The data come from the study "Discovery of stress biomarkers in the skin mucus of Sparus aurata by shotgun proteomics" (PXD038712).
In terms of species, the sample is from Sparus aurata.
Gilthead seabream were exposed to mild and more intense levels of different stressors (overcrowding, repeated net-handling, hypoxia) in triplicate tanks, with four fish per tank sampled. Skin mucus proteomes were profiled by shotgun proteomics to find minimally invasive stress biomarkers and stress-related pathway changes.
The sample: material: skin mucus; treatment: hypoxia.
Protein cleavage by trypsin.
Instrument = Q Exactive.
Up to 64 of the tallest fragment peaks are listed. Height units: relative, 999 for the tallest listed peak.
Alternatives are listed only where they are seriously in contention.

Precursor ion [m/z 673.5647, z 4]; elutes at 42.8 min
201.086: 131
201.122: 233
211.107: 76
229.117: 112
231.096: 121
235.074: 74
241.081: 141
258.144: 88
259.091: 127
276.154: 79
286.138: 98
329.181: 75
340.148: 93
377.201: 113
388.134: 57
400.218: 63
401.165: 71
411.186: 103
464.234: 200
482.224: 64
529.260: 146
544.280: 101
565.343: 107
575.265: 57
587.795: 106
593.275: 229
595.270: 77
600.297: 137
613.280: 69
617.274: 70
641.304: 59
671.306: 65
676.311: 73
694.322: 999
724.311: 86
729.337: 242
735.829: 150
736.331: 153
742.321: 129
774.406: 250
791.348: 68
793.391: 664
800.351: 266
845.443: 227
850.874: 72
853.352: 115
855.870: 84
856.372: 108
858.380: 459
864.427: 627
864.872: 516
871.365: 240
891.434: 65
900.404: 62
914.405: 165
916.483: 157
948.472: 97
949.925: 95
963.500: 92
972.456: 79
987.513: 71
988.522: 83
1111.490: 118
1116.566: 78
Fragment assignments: y(2) +EK 276.154, y(3) +T 377.201, y(4) +S 464.234, y(5) +E 593.275, y(6) +T 694.322, y(7) +V 793.391, y(8) +A 864.427, y(9) +V 963.500, b(3) +KAE 329.181, b(4) +A 400.218, b(5) +E 529.260, b(6) +A 600.297, b(7) +E 729.337, b(8) +E 858.380, b(12)²⁺ 671.306, b(13)²⁺ +E 735.829, b(14)²⁺ +E 800.351, b(15)²⁺ +E 864.872, b(16)²⁺ +V 914.405, b(17)²⁺ +A 949.925, y(2)-H2O 258.144, y(5)-H2O 575.265, y(6)-H2O 676.311, b(14)-H2O²⁺ 791.348, b(15)-H2O²⁺ 855.870, int(AE) 201.086, int(VT) 201.122, int(EV-H2O) 211.107, int(EV) 229.117, int(TE) 231.096, int(EE-H2O) 241.081, int(EE) 259.091, int(EEE) 388.134, int(AEAE) 401.165, int(PKEEE) 613.280, int(PKEEEE) 742.321, b(13)²⁺ isotope 736.331, b(15)-H2O²⁺ isotope 856.372
Sequence: KAEAEAEEPKEEEEEVAVTESTEK, near certain
Formula: C111H179N27O50
Precursor mass error: +0.1 ppm
Explained intensity: 73%
Protein match: Nucleolar protein 58 (NOP58, A0A671Z2C6)
Location: 532-555
Species: Sparus aurata
Precursor neutral mass: 2690.230 Da